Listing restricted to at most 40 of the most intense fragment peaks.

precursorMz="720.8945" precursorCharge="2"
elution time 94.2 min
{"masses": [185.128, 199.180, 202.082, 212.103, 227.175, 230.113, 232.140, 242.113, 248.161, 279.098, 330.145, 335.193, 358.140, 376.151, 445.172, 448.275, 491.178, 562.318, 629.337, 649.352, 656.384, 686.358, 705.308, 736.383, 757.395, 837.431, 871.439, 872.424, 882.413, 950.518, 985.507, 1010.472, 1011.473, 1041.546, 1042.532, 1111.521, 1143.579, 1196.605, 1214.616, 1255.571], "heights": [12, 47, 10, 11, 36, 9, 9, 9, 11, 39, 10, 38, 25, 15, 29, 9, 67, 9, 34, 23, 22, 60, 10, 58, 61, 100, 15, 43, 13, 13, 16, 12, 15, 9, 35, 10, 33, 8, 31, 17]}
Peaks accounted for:
199.180,a2
212.103,internal-GPG
227.175,b2
230.113,internal-ATG
232.140,y2
629.337,y7
686.358,y8
757.395,y9
872.424,y10
985.507,y11
1042.532,y12
1143.579,y13
1196.605,y14-H2O
1214.616,y14
Ranked matches:
* LLATGLN(deam)AGPGAATGR (confidence 0.98)
Modified residues: deamidation on N7; Molecular formula: C61H105N19O21; Precursor error: +0.8 ppm; Share of listed intensity explained: 42%; Bonds covered: 9 of 15; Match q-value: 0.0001; Protein: Pyruvate, phosphate dikinase (ppd, Q8KBV0); Protein positions: 417-432; Neutral mass: 1439.774 Da; Stretches of unproven order: P10-T14, G15-R16

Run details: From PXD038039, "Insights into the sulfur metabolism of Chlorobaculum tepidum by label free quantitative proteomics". organism=Chlorobaculum tepidum TLS. Sample conditions: material: whole cell lysate; time: 40 hours post incubation. Protein cleavage by trypsin. Fragment ions were generated by HCD.